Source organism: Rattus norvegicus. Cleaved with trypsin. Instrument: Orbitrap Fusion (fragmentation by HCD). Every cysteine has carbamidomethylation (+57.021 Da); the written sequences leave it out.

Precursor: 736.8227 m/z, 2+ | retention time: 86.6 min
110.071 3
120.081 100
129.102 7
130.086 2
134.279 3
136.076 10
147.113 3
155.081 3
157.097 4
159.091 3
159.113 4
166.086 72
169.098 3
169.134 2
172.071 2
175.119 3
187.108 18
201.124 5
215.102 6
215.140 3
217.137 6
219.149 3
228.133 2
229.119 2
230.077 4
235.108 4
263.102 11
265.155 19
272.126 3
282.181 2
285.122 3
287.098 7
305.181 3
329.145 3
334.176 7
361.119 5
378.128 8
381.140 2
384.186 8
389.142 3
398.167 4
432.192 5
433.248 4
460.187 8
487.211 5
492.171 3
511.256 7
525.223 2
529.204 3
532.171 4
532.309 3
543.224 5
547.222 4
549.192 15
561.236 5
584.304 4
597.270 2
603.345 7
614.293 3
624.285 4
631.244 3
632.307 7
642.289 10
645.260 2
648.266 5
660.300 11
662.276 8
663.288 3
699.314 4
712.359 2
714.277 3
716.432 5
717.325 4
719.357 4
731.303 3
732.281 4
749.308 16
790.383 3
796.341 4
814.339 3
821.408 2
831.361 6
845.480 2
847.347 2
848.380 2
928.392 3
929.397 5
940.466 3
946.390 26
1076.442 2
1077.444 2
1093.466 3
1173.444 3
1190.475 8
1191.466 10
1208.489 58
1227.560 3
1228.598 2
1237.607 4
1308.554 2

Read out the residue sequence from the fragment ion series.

For the precursor at m/z 736.8227 in charge state 2+, the neutral mass is 1471.631 Da.

Reading the y ions from the C-terminus, with water plus a proton (19.018) as the start:
y1 166.086: +147.068 = F
y2 265.155: +99.069 = V
y ion 642.289: +377.134 = an unassigned stretch
The last y ion falls 830.35 short of MH+, which corresponds to an unassigned stretch

Reading the b ions from the N-terminus, with a proton (1.007) as the start:
b ion 157.097: +156.090 = perhaps R, or G + V (order unknown)
b ion 272.126: +115.029 = D
b ion 329.145: +57.019 = G
b ion 460.187: +131.042 = M
b ion 547.222: +87.035 = S
b ion 660.300: +113.078 = L/I
b ion 717.325: +57.025 = G
b ion 831.361: +114.036 = N
b ion 946.390: +115.029 = D
b ion 1093.466: +147.076 = F
b ion 1208.489: +115.023 = D
From the final b ion to the full peptide (MH+, water subtracted): 246.14 = perhaps F + V (order unknown)

Putting the steps together: [gap 156.090]DGMSLGNDFDVF. This is not a full sequence. Any L could be I.

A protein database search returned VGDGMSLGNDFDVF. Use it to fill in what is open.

156.090 = VG (calculated 156.090)
Calculated mass 1471.629 Da; observed 1471.631 Da.

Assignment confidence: firm
Peak labels:
* 120.081 = imm(F)
* 129.102 = a2
* 157.097 = b2
* 166.086 = y1
* 172.071 = internal GN
* 187.108 = internal DV-CO
* 201.124 = internal SL
* 215.102 = internal DV
* 230.077 = internal ND
* 235.108 = internal DF-CO
* 263.102 = internal DF
* 265.155 = y2
* 272.126 = b3
* 287.098 = internal GND
* 329.145 = b4
* 361.119 = internal GDGM
* 378.128 = internal DFD
* 432.192 = a5
* 460.187 = b5
* 492.171 = internal NDFD
* 529.204 = b6-H2O
* 547.222 = b6
* 632.307 = a7
* 642.289 = y5
* 660.300 = b7
* 699.314 = b8-H2O
* 717.325 = b8
* 814.339 = b9-NH3
* 831.361 = b9
* 928.392 = b10-H2O
* 946.390 = b10
* 1076.442 = b11-NH3
* 1077.444 = b11-NH3 iso1
* 1093.466 = b11
* 1190.475 = b12-H2O
* 1191.466 = b12-NH3
* 1208.489 = b12